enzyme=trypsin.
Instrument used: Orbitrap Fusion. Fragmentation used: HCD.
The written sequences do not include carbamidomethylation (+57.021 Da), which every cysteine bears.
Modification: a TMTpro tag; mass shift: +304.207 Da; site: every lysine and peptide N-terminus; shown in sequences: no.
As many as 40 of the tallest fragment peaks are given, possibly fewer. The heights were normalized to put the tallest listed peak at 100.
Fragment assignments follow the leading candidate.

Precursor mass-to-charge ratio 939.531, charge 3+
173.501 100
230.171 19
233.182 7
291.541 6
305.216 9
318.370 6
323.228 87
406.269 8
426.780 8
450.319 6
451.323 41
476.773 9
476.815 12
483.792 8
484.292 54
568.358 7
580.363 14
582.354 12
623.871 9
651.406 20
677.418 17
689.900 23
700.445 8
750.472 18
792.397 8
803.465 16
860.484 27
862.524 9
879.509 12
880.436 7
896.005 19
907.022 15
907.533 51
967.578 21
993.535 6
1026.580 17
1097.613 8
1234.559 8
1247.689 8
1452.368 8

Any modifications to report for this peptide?
No, none to report.

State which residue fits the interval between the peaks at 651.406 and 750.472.
The step is 99.066; valine (V) has residue mass 99.068 and matches it.

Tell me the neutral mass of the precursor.
By the relation M = (m/z − 1.00728) × 3, M is 2815.571 Da.

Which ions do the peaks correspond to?
- 451.323: y1
- 580.363: y2
- 651.406: y3
- 750.472: y4
- 879.509: y5
- 1026.580: y6
- 1097.613: y7
- 426.780: b2^2+
- 967.578: b3
- 484.292: b3^2+
- 582.354: b5^2+
- 689.900: b7^2+
- 803.465: b9^2+
- 860.484: b10^2+
- 896.005: b11^2+
- 623.871: b6-H2O^2+
- 305.216: intact tag

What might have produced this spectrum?
KDDPVTNLNNAFEVAEK (90%)

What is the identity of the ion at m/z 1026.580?
The peak at m/z 1026.580 is the ion y6, which here means the last 6 residues (FEVAEK), charge 1+.

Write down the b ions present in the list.
b2, b3, b5, b7, b9, b10 and b11.